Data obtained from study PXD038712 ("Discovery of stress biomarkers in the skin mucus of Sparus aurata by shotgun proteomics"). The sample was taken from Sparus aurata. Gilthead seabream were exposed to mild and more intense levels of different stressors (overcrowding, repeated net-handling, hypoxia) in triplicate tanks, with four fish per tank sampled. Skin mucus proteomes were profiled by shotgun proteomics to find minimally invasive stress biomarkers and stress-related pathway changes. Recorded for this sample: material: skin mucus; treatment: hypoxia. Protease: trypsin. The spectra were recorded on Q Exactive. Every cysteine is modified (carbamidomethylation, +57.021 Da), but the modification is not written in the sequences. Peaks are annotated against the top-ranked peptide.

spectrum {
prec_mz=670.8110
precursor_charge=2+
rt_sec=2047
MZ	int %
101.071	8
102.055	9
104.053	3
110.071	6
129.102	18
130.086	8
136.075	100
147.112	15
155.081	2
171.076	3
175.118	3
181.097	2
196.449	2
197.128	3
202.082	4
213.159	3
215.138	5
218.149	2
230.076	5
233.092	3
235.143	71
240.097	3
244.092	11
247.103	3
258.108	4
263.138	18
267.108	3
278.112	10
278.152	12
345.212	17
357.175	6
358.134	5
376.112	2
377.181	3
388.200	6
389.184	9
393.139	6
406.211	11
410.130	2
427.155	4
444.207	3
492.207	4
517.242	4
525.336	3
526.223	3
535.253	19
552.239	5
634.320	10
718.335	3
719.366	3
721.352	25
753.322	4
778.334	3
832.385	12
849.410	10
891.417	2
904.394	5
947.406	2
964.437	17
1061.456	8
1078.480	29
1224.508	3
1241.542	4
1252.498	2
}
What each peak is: {"immonium Q": 101.071, "immonium E": 102.055, "immonium M": 104.053, "y1-H2O+": 129.102, "y1-NH3+": 130.086, "immonium Y": 136.075, "y1+": 147.112, "int(ND-CO)": 202.082, "int(ND)": 230.076, "a2+": 235.143, "int(EQ-H2O)": 240.097, "int(DQ)": 244.092, "int(EQ)": 258.108, "b2+": 263.138, "int(YN)": 278.112, "y2+": 278.152, "int(VEQ)": 357.175, "int(NDQ)": 358.134, "b3+": 377.181, "y3-H2O+": 388.200, "y3-NH3+": 389.184, "int(YND)": 393.139, "y3+": 406.211, "int(QSVE)": 444.207, "b4+": 492.207, "y4-H2O+": 517.242, "y4+": 535.253, "y5+": 634.320, "y6+": 721.352, "y7-NH3+": 832.385, "y7+": 849.410, "y8-NH3+": 947.406, "y8+": 964.437, "y9-NH3+": 1061.456, "y9+": 1078.480, "y10-NH3+": 1224.508, "y10+": 1241.542}
Peptide matches: {"VYNDQSVEQMK": "99%"}
Modified residues: none
Elemental formula: C56H89N15O21S
Monoisotopic mass: 1339.6078 Da
Precursor mass error: -0.3 ppm
Share of listed intensity explained: 83%
Bonds covered: 10 of 10
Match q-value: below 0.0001
Residues the ladder does not order: none
Likely interfering peptide: EHGEVPEVTEGEGNSDPTK (3+, m/z 670.97): b2+ 267.108, y3+ 345.212, b5+ 552.239, y7+ 718.335, b7+ 778.334, y9+ 904.394